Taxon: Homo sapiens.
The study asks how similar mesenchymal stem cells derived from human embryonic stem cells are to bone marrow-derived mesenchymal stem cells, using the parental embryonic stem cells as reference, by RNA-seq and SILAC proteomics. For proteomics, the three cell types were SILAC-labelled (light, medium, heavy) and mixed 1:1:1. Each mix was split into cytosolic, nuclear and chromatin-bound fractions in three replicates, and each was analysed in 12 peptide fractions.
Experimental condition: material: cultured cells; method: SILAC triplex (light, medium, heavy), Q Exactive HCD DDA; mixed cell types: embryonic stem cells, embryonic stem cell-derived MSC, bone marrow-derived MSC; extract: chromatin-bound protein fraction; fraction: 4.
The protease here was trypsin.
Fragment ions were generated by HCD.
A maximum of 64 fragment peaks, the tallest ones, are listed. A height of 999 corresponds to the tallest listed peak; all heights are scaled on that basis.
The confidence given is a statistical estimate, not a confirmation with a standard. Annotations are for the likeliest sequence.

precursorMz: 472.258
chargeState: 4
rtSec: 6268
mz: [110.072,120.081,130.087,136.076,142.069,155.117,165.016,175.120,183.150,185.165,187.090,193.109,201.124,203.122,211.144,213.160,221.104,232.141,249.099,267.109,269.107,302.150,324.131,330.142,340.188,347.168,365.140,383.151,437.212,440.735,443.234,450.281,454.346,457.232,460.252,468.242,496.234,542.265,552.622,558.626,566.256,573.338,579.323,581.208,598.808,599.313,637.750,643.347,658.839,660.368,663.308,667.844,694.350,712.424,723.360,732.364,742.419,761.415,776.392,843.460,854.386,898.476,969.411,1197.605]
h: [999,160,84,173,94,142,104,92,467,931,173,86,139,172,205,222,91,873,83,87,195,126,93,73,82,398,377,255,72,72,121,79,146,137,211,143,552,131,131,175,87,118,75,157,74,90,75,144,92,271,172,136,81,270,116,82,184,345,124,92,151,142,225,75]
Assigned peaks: 175.12 (y1) | 232.14 (y2) | 347.17 (y3) | 460.25 (y4) | 573.34 (y5) | 660.37 (y6) | 761.42 (y7) | 898.48 (y8) | 599.31 (y11^2) | 667.84 (y12^2) | 732.36 (y13^2) | 558.63 (y15^3) | 213.16 (b2) | 330.14 (y3-NH3) | 643.35 (y6-NH3) | 440.74 (y8-H2O^2) | 658.84 (y12-H2O^2) | 723.36 (y13-H2O^2) | 185.17 (a2) | 183.15 (int. PL-CO) | 201.12 (int. SL) | 211.14 (int. PL) | 249.10 (int. EH-H2O) | 267.11 (int. EH) | 324.13 (int. EHG) | 340.19 (int. PLE) | 437.21 (int. LEHG) | 663.31 (int. PLEHGE) | 110.07 (immonium H)
Proposed sequence: LVPLEHGEIHTSLIN(deam)GR (99%)
Cleavages seen: 12 of 16 | Species: Homo sapiens | Order taken from the database: L1-V2, P3-L4, G7-I9